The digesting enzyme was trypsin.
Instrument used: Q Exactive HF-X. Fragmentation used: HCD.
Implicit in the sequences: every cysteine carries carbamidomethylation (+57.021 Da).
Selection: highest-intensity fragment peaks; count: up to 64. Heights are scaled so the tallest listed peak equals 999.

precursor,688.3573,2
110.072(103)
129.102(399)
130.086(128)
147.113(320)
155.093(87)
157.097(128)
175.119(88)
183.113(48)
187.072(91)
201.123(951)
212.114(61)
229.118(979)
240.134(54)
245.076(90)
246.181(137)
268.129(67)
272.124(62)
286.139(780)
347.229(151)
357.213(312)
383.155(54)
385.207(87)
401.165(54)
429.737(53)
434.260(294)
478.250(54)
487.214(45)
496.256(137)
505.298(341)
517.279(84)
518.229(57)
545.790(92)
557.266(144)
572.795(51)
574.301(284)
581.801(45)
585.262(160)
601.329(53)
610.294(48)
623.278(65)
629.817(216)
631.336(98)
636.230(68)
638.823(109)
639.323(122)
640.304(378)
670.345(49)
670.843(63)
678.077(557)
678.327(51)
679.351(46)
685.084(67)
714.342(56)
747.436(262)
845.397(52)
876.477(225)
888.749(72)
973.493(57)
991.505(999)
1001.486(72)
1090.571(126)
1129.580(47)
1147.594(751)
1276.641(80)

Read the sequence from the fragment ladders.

Since the precursor at m/z 688.3573 has charge 2+, its neutral mass is 1374.700 Da.

The y series goes from the C-terminus, and its starting value is water plus a proton (19.018):
y1 147.113: +128.095 = K
y2 246.181: +99.068 = V
y3 347.229: +101.048 = T
y4 434.260: +87.031 = S
y5 505.298: +71.038 = A
y? 747.436: +242.138 = possibly E + L/I, or K + N (order not shown)
y? 876.477: +129.041 = E
y? 991.505: +115.028 = D
y? 1090.571: +99.066 = V
y? 1147.594: +57.023 = G
y? 1276.641: +129.047 = E
Remainder from the last y ion to MH+: 99.07 = V

b ions, from the N-terminus, starting at a proton (1.007):
b2 229.118: +228.111 = possibly D + L/I, or E + V, or M + P (order not shown)
b3 286.139: +57.021 = G
b4 385.207: +99.068 = V

These steps get as far as VEGVDE[gap 242.138]ASTVK, leaving the gaps open.

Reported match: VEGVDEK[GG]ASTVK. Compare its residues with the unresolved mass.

K[GG] accounts for the 242.138 gap (calc. 242.138).
Total: 1374.699 Da calculated, 1374.700 Da from the precursor.

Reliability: high, 99%
Fragment annotation: y1 (147.11), y2 (246.18), y3 (347.23), y4 (434.26), y5 (505.30), y6 (747.44), y7 (876.48), y8 (991.51), y8^2+ (496.26), y9 (1090.57), y9^2+ (545.79), y10 (1147.59), y10^2+ (574.30), y11 (1276.64), y11^2+ (638.82), b2 (229.12), b3 (286.14), b4 (385.21), y1-18 (129.10), y1-17 (130.09), y7-18^2+ (429.74), y8-18 (973.49), y10-18 (1129.58), y11-18^2+ (629.82), b3-18 (268.13), a2 (201.12), a4 (357.21), precursor-18^2+ (679.35), int(GV) (157.10), int(EG) (187.07), int(DE) (245.08), int(GVD) (272.12), int(EGVD) (401.17), int(DEK[GG]) (487.21), y11^2+ iso1 (639.32)